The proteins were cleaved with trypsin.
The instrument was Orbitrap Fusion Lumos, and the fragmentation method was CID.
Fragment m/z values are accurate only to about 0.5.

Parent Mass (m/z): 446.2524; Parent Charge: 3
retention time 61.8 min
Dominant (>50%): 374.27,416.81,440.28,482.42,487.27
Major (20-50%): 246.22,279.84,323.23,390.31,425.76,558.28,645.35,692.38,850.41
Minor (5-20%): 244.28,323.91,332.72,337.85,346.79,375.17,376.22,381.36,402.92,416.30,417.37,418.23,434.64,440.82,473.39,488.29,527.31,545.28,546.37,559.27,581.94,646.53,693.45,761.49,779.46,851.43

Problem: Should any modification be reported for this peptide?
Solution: Yes; a TMT 6/10/11-plex tag on the N-terminus.

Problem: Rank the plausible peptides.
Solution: (+229.16)-VESFSALQAR [99%]

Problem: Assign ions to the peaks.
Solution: b_6-H2O^2 = 416.81; y_3 = 374.27; y_4 = 487.27; b_7^2 = 482.42; y_6^2 = 323.23; b_5^2 = 390.31; b_4 = 692.38; b_6^2 = 425.76; y_5 = 558.28; y_6 = 645.35; y_2 = 246.22; b_6 = 850.41; y_5^2 = 279.84; y_4^2 = 244.28; y_4+i = 488.29; b_3 = 545.28; b_5-H2O^2 = 381.36; b_4^2 = 346.79; b_5 = 779.46; y_3+i = 375.17; b_7-H2O^2 = 473.39; b_9^2 = 581.94; y_6+i = 646.53; b_6+i = 851.43; y_5+i = 559.27; b_3-H2O = 527.31; b_4+i = 693.45

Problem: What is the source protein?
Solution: Large ribosomal subunit protein uL13c (rpl13, B1X4Y2), residues 87 to 96.

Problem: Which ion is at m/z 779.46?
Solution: For m/z 779.46, the assignment is b_5: the first 5 residues (VESFS), charge 1+.